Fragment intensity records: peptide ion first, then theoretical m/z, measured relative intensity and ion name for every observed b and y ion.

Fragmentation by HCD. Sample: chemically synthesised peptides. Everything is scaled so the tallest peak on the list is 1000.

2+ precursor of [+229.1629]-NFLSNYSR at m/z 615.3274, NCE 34
pk 175.119 1000 <y1+>
pk 262.151 140 <y2+>
pk 344.213 680 <b1+>
pk 425.214 120 <y3+>
pk 491.282 670 <b2+>
pk 539.257 110 <y4+>
pk 604.366 730 <b3+>
pk 626.289 330 <y5+>
pk 691.398 480 <b4+>
pk 739.373 330 <y6+>
pk 805.441 990 <b5+>
pk 886.442 480 <y7+>
pk 968.504 360 <b6+>
pk 1055.536 360 <b7+>

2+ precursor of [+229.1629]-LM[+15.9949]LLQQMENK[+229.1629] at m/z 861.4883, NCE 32
pk 343.254 1000 <b1+>
pk 376.276 620 <y1+>
pk 490.319 840 <y2+>
pk 603.374 410 <b3+>
pk 619.361 530 <y3+>
pk 716.458 420 <b4+>
pk 750.402 730 <y4+>
pk 844.516 280 <b5+>
pk 878.460 690 <y5+>
pk 972.575 200 <b6+>
pk 1006.519 800 <y6+>
pk 1103.615 120 <b7+>
pk 1119.603 600 <y7+>
pk 1232.687 490 <y8+>
pk 1346.701 80 <b9+>
pk 1379.722 130 <y9+>

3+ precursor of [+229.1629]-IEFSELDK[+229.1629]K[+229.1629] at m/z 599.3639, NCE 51
pk 343.254 690 <b1+>
pk 367.270 160 <y2++>
pk 376.276 610 <y1+>
pk 472.297 1000 <b2+>
pk 619.365 290 <b3+>
pk 706.397 270 <b4+>
pk 733.534 80 <y2+>
pk 835.440 220 <b5+>
pk 848.561 40 <y3+>
pk 948.524 40 <b6+>
pk 1063.551 140 <b7+>

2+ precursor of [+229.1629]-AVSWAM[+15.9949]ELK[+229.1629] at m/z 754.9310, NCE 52
pk 301.207 1000 <b1+>
pk 376.276 190 <y1+>
pk 400.276 410 <b2+>
pk 487.308 320 <b3+>
pk 489.360 80 <y2+>
pk 618.402 30 <y3+>
pk 673.387 70 <b4+>
pk 744.424 50 <b5+>

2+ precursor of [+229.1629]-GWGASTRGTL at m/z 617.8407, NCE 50
pk 132.102 170 <y1+>
pk 233.150 90 <y2+>
pk 287.192 670 <b1+>
pk 446.272 120 <y4+>
pk 473.271 340 <b2+>
pk 530.292 1000 <b3+>
pk 547.320 50 <y5+>
pk 601.330 620 <b4+>
pk 634.352 40 <y6+>
pk 688.362 300 <b5+>
pk 705.389 40 <y7+>
pk 762.410 130 <y8+>
pk 789.409 80 <b6+>

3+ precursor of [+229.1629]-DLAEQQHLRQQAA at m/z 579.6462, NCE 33
pk 161.092 212 <y2+>
pk 345.197 980 <b1+>
pk 412.230 327 <y7++>
pk 458.281 212 <b2+>
pk 529.318 788 <b3+>
pk 573.310 596 <y5+>
pk 658.361 1000 <b4+>
pk 660.865 500 <b9++>
pk 686.394 500 <y6+>
pk 724.894 442 <b10++>
pk 786.419 558 <b5+>
pk 788.923 577 <b11++>
pk 823.453 577 <y7+>
pk 824.442 288 <b12++>
pk 914.478 404 <b6+>
pk 951.512 231 <y8+>

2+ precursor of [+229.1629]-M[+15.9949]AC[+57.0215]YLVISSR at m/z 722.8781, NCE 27
pk 175.119 1000 <y1+>
pk 262.151 185 <y2+>
pk 349.183 385 <y3+>
pk 377.206 631 <b1+>
pk 448.243 200 <b2+>
pk 462.267 292 <y4+>
pk 561.336 261 <y5+>
pk 608.273 108 <b3+>
pk 674.420 138 <y6+>
pk 771.337 246 <b4+>
pk 884.421 323 <b5+>
pk 983.489 323 <b6+>
pk 997.514 215 <y8+>
pk 1068.551 508 <y9+>
pk 1096.573 292 <b7+>

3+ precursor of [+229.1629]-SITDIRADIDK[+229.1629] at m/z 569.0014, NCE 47
pk 317.202 470 <b1+>
pk 376.276 820 <y1+>
pk 430.286 260 <b2+>
pk 458.277 50 <b6++>
pk 473.780 30 <y6++>
pk 491.303 270 <y2+>
pk 530.322 390 <y7++>
pk 531.334 260 <b3+>
pk 551.309 100 <b8++>
pk 604.387 200 <y3+>
pk 646.361 1000 <b4+>
pk 719.414 90 <y4+>
pk 759.445 70 <b5+>
pk 790.451 130 <y5+>
pk 915.546 20 <b6+>

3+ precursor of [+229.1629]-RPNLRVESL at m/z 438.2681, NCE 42
pk 132.102 1000 <y1+>
pk 193.639 333 <b1++>
pk 219.134 519 <y2+>
pk 299.187 296 <b3++>
pk 355.729 333 <b4++>
pk 386.271 148 <b1+>
pk 433.780 148 <b5++>
pk 464.267 333 <y8++>
pk 483.324 148 <b2+>
pk 547.835 74 <b7++>
pk 597.367 74 <b3+>
pk 603.346 185 <y5+>
pk 710.451 185 <b4+>
pk 716.430 74 <y6+>
pk 830.473 74 <y7+>
pk 927.526 259 <y8+>

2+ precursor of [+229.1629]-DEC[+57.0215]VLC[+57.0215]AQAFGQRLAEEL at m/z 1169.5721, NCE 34
pk 345.197 1000 <b1+>
pk 474.240 560 <b2+>
pk 634.270 870 <b3+>
pk 730.409 120 <y6+>
pk 733.339 910 <b4+>
pk 846.423 840 <b5+>
pk 858.468 80 <y7+>
pk 882.922 350 <b13++>
pk 915.489 520 <y8+>
pk 939.464 120 <b14++>
pk 974.982 220 <b15++>
pk 1006.453 470 <b6+>
pk 1039.503 610 <b16++>
pk 1062.558 280 <y9+>
pk 1077.491 340 <b7+>
pk 1104.025 480 <b17++>
pk 1133.595 380 <y10+>
pk 1205.549 440 <b8+>
pk 1261.654 230 <y11+>
pk 1276.586 290 <b9+>
pk 1332.691 350 <y12+>
pk 1423.655 210 <b10+>
pk 1492.721 560 <y13+>
pk 1605.805 390 <y14+>
pk 1704.874 160 <y15+>
pk 1864.904 120 <y16+>
pk 1993.947 100 <y17+>

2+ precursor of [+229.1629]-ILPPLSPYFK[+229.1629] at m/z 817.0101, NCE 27
pk 343.254 350 <b1+>
pk 376.276 90 <y1+>
pk 456.338 1000 <b2+>
pk 523.344 30 <y2+>
pk 540.818 10 <y7++>
pk 553.391 40 <b3+>
pk 589.345 430 <y8++>
pk 645.887 80 <y9++>
pk 763.528 40 <b5+>
pk 783.460 140 <y4+>
pk 850.560 80 <b6+>
pk 870.492 70 <y5+>
pk 983.576 20 <y6+>
pk 1080.629 70 <y7+>
pk 1177.682 730 <y8+>
pk 1257.745 20 <b9+>
pk 1290.766 140 <y9+>

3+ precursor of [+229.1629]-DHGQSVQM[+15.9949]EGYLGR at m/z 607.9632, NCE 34
pk 175.119 164 <y1+>
pk 232.140 279 <y2+>
pk 241.632 115 <b2++>
pk 270.142 115 <b3++>
pk 334.172 836 <b4++>
pk 377.688 1000 <b5++>
pk 421.197 49 <y7++>
pk 427.222 180 <b6++>
pk 482.256 328 <b2+>
pk 485.227 82 <y8++>
pk 491.251 443 <b7++>
pk 508.288 115 <y4+>
pk 539.278 295 <b3+>
pk 564.769 131 <b8++>
pk 565.309 606 <y5+>
pk 629.290 66 <b9++>
pk 657.801 49 <b10++>
pk 667.336 279 <b4+>
pk 694.352 590 <y6+>
pk 754.368 246 <b5+>
pk 824.385 66 <b13++>
pk 841.387 426 <y7+>
pk 853.437 262 <b6+>
pk 969.446 344 <y8+>
pk 981.495 82 <b7+>
pk 1068.514 33 <y9+>
pk 1155.546 49 <y10+>

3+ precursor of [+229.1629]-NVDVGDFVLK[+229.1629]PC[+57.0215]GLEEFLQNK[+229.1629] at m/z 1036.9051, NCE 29
pk 344.213 107 <b1+>
pk 376.276 107 <y1+>
pk 443.282 107 <b2+>
pk 490.319 107 <y2+>
pk 558.308 357 <b3+>
pk 618.377 143 <y3+>
pk 657.377 107 <b4+>
pk 731.461 71 <y4+>
pk 773.456 1000 <b10++>
pk 782.406 107 <y11++>
pk 829.425 322 <b6+>
pk 878.530 107 <y5+>
pk 901.997 71 <b12++>
pk 930.508 36 <b13++>
pk 961.034 179 <y12++>
pk 976.494 107 <b7+>
pk 987.050 71 <b14++>
pk 1007.572 107 <y6+>
pk 1017.577 107 <y13++>
pk 1051.571 107 <b15++>
pk 1067.111 36 <y14++>
pk 1075.562 107 <b8+>
pk 1116.093 107 <b16++>
pk 1136.615 71 <y7+>
pk 1140.645 286 <y15++>
pk 1188.646 107 <b9+>
pk 1189.627 143 <b17++>
pk 1226.669 143 <y17++>
pk 1246.169 71 <b18++>
pk 1276.203 214 <y18++>
pk 1306.720 71 <y9+>
pk 1310.198 71 <b19++>
pk 1333.717 107 <y19++>
pk 1383.251 36 <y20++>
pk 1466.751 36 <y10+>
pk 1545.904 107 <b10+>
pk 1563.804 571 <y11+>

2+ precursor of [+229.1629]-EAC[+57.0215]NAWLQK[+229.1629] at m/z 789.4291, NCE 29
pk 359.213 650 <b1+>
pk 376.276 1000 <y1+>
pk 430.250 470 <b2+>
pk 504.334 620 <y2+>
pk 590.281 180 <b3+>
pk 617.418 770 <y3+>
pk 704.323 460 <b4+>
pk 775.361 800 <b5+>
pk 803.498 610 <y4+>
pk 874.535 470 <y5+>
pk 961.440 850 <b6+>
pk 988.578 210 <y6+>
pk 1074.524 900 <b7+>
pk 1148.608 390 <y7+>
pk 1202.583 700 <b8+>
pk 1219.646 540 <y8+>